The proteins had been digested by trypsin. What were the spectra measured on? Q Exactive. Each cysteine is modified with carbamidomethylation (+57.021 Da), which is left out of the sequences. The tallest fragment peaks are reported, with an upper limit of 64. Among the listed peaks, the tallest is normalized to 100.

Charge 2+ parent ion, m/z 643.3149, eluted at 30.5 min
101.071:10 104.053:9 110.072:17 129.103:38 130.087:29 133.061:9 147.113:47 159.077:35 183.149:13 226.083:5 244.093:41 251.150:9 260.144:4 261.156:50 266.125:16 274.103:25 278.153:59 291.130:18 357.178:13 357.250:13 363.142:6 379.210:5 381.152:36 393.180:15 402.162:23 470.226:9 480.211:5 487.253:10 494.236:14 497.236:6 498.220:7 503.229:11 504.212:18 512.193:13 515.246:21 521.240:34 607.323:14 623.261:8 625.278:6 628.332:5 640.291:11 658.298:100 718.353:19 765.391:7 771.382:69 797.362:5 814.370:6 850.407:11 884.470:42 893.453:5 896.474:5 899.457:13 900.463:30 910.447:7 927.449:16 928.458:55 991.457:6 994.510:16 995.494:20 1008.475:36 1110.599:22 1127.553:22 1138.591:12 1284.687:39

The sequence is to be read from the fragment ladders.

Since the precursor at m/z 643.3149 has charge 2+, its neutral mass is 1284.615 Da.

y ladder, read from the C-terminal end, beginning with water plus a proton (19.018):
y1 147.113: +128.095 = K
y2 278.153: +131.040 = M
y3 393.180: +115.027 = D
y4 521.240: +128.060 = Q
y5 658.298: +137.058 = H
y6 771.382: +113.084 = L/I
y7 884.470: +113.088 = L/I
y9 1127.553: +243.083 = a mass that would fit D + Q, or E + N, or G + W
Difference between MH+ and the last y ion: 158.07 = a mass that would fit A + S, or G + T

b series (read from the N-terminus; start 1.007, a proton):
b2 159.077: +158.070 = a mass that would fit A + S, or G + T
b3 274.103: +115.026 = D
b4 402.162: +128.059 = Q
b5 515.246: +113.084 = L/I
b6 628.332: +113.086 = L/I
b7 765.391: +137.059 = H
b8 893.453: +128.062 = Q
b9 1008.475: +115.022 = D
Delta (MH+ - H2O - last b): 259.14 = a mass that would fit K + M

Partial sequence: [158.070]DQLLHQDMK. Mass does not tell L from I, so L stands for either.

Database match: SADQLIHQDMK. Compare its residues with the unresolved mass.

The gap of 158.070 is SA, calculated 158.069.
Its calculated mass is 1284.613 Da, and the precursor gives 1284.615.

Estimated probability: 0.99
What each peak is:
101.071 → imm(Q)
104.053 → imm(M)
110.072 → imm(H)
129.103 → y1-H2O
130.087 → y1-NH3
147.113 → y1
159.077 → b2
244.093 → int DQ
251.150 → int IH
260.144 → y2-H2O
266.125 → int HQ
274.103 → b3
278.153 → y2
357.178 → int DQL
379.210 → int IHQ
381.152 → int HQD
393.180 → y3
402.162 → b4
487.253 → a5
494.236 → int IHQD
497.236 → b5-H2O
498.220 → b5-NH3
503.229 → y4-H2O
504.212 → y4-NH3
512.193 → int HQDM
515.246 → b5
521.240 → y4
628.332 → b6
640.291 → y5-H2O
658.298 → y5
765.391 → b7
771.382 → y6
884.470 → y7
893.453 → b8
991.457 → b9-NH3
994.510 → y8-H2O
995.494 → y8-NH3
1008.475 → b9
1127.553 → y9